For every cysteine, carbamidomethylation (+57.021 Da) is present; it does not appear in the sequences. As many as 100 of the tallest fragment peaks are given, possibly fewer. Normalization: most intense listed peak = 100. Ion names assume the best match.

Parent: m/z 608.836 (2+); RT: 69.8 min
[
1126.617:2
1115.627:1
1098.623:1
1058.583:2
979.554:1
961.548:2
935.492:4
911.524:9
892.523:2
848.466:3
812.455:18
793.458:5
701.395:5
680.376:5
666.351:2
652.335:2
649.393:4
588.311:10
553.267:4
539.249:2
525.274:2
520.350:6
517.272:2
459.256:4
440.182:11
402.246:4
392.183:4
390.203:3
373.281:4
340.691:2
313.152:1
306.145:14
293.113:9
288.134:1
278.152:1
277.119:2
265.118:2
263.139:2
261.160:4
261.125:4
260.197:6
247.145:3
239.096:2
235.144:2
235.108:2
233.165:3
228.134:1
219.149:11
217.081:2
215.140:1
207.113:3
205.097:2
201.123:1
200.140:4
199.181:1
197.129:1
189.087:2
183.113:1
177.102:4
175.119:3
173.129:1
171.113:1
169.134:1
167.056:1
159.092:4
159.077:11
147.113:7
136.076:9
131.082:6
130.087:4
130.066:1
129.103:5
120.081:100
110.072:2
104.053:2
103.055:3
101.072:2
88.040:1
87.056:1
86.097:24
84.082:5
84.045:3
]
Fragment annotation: 147.113 is y(1); 260.197 is y(2); 373.281 is y(3); 520.350 is y(4); 649.393 is y(5); 812.455 is y(6); 911.524 is y(7); 159.077 is b(2); 306.145 is b(3); 129.103 is y(1)-H2O; 130.087 is y(1)-NH3; 288.134 is b(3)-H2O; 131.082 is a(2); 278.152 is a(3); 177.102 is internal GF-CO; 205.097 is internal GF; 219.149 is internal FV-CO; 233.165 is internal FL-CO; 235.144 is internal VY-CO; 247.145 is internal FV; 261.160 is internal FL; 263.139 is internal VY; 265.118 is internal YE-CO; 277.119 is internal EF; 293.113 is internal YE; 390.203 is internal EFL; 392.183 is internal VYE; 440.182 is internal YEF; 539.249 is internal FVYE; 553.267 is internal YEFL; 84.045 is imm(E-H2O); 84.082 is imm(K-NH3); 86.097 is imm(L/I); 120.081 is imm(F); 136.076 is imm(Y)
Ranking:
1) TGFVYEFLLK [99%]
Modified residues: none
Monoisotopic mass: 1215.6540 Da
Backbone bonds with an ion: 8 of 9
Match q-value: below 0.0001
Further peaks fit a co-eluting peptide: TPIRPDLVSFIADQVR (3+, m/z 609.68): 175.119 is y(1); 402.246 is y(3); 517.272 is y(4); 588.311 is y(5); 680.376 is b(6); 701.395 is y(6); 793.458 is b(7); 848.466 is y(7); 892.523 is b(8); 935.492 is y(8); 979.554 is b(9)

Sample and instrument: The proteins were cleaved with trypsin. Precursors were fragmented using HCD.